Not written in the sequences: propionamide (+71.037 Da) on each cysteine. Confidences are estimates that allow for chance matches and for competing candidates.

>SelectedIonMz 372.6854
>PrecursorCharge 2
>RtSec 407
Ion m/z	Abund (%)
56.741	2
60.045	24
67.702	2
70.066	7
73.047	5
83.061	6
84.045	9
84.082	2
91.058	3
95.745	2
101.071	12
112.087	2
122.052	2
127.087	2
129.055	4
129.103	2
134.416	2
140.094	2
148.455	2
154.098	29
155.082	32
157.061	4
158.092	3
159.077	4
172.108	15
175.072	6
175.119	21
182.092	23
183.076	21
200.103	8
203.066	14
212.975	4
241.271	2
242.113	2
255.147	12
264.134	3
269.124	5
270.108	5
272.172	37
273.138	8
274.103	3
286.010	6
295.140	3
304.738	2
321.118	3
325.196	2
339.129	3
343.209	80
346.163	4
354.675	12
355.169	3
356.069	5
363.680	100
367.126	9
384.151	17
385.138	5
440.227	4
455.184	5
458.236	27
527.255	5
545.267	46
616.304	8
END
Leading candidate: QASDAPR 99%
PTMs: none
Theoretical neutral mass: 743.3562 Da
Mass error: +0.0 ppm
Explained intensity: 77%
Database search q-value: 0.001
Protein's organism: Bos taurus
Observed mass: 743.356 Da
Fragment assignments: {"parent-18^2": 363.680, "y3": 343.209, "y5": 545.267, "y2": 272.172, "y4": 458.236, "Imm-S": 60.045, "b2-18": 182.092, "y1": 175.119, "b2-17": 183.076, "b4-18": 384.151, "a2": 172.108, "internal-SD": 203.066, "y2-17": 255.147, "a1": 101.071, "Imm-Q-17": 84.045, "y6": 616.304, "b2": 200.103, "y5^2": 273.138, "Imm-P": 70.066, "internal-SD-28": 175.072, "b3-18": 269.124, "b4-17": 385.138, "y5-18": 527.255, "b5-18": 455.184, "b3-17": 270.108, "y4-18": 440.227, "internal-AS": 159.077, "y5-18^2": 264.134, "internal-ASD": 274.103, "y1-17": 158.092, "y3-18": 325.196, "Imm-R-17": 112.087}

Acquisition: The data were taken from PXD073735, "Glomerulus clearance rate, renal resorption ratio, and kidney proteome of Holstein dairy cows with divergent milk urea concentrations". The sample was obtained from Bos taurus. The sample: strain: German Holstein; material: kidney cortex and medulla; medium: total mixed ration, 15% crude protein. Proteolytic enzyme: trypsin. The experiment used Q Exactive HF as its mass spectrometer.